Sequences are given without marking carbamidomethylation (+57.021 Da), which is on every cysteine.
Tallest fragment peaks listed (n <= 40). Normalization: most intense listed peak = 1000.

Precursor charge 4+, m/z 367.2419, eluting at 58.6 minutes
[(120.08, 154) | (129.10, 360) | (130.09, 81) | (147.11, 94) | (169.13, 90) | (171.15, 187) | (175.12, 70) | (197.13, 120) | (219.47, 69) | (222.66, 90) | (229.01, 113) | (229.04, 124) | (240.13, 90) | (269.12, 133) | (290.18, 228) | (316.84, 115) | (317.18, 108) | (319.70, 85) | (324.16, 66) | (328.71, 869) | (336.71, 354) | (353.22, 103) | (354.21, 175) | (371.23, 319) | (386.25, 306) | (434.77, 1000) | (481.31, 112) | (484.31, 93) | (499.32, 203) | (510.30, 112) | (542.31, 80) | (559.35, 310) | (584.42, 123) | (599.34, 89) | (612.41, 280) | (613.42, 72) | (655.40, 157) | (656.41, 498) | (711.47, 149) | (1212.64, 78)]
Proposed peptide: KLGLSLVVPGGGIKK, probability 90%
Modified residues: none; Theoretical neutral mass: 1464.9392 Da; Precursor error: -0.5 ppm; Intensity explained: 49%; Cleavages seen: 6 of 14; Protein match: Gamma-soluble NSF attachment protein (NAPG, Q99747); Position in protein: 268-282; Species: Homo sapiens
Peaks accounted for: 147.11: y1; 559.35: y6; 656.41: y7; 328.71: y7^2+; 219.47: y7^3+; 499.32: b5; 612.41: b6; 711.47: b7; 129.10: y1-H2O; 130.09: y1-NH3; 481.31: b5-H2O; 584.42: a6; 269.12: int(PGGG); 353.22: int(VVPG); 371.23: int(LGLS); 510.30: int(PGGGIK)

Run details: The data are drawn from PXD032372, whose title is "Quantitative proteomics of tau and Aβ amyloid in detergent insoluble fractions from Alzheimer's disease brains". The origin of the sample is Homo sapiens. The sample: material: frontal cortex; clinical group: Alzheimer's disease. The digesting enzyme was Lys-N. The spectra come from Orbitrap Eclipse, and fragmentation was by HCD.